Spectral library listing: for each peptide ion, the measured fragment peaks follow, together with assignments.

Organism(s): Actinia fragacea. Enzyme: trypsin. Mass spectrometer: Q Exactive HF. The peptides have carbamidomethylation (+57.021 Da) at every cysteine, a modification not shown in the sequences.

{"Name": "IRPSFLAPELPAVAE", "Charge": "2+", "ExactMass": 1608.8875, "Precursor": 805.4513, "MZ": [101.071, 104.053, 120.081, 129.102, 133.043, 136.075, 141.102, 147.112, 148.060, 156.076, 157.133, 159.091, 169.096, 171.112, 175.118, 183.148, 185.128, 201.122, 211.143, 219.097, 227.102, 240.170, 253.165, 260.105, 261.159, 268.164, 270.191, 312.189, 318.165, 339.201, 340.185, 362.169, 376.185, 376.220, 425.212, 447.257, 473.202, 475.253, 486.253, 489.267, 490.261, 506.284, 508.274, 534.289, 562.824, 611.350, 615.305, 646.869, 702.308, 714.422, 753.363, 756.304, 757.467, 785.463, 825.429, 1011.557, 1060.586, 1096.642, 1100.451, 1124.642, 1264.733, 1292.733, 1363.801, 1391.802], "height": [0.09, 0.12, 0.20, 0.05, 0.07, 0.07, 0.12, 0.06, 0.16, 0.09, 0.10, 0.13, 0.40, 0.13, 0.06, 0.05, 0.09, 0.05, 0.08, 0.28, 0.21, 0.13, 0.06, 0.07, 0.06, 0.38, 0.07, 0.05, 0.05, 0.16, 0.24, 0.33, 0.14, 0.05, 0.10, 0.11, 0.05, 0.25, 0.39, 0.08, 0.05, 0.13, 0.09, 0.05, 0.16, 0.12, 0.08, 0.08, 0.12, 0.09, 0.05, 0.09, 0.10, 0.70, 0.06, 0.79, 0.06, 0.19, 0.05, 1.00, 0.10, 0.35, 0.15, 0.11], "assignment": ["", "", "F immonium", "", "", "", "int. AP-CO", "", "y1", "", "int. LA-CO", "", "int. AP", "int. AV", "", "int. LP-CO", "int. LA", "", "int. LP", "y2", "int. PE", "", "b2-NH3", "", "int. FL", "int. PAV", "b2", "", "y3", "int. PAVA", "int. PEL", "", "", "", "", "", "", "", "y5", "", "", "b9++", "int. PELPA", "", "b10++", "b11++", "", "b12++", "", "b6", "", "", "a7", "b7", "y8", "b9", "", "a10", "", "b10", "a12", "b12", "a13", "b13"]}
Probability correct: 0.99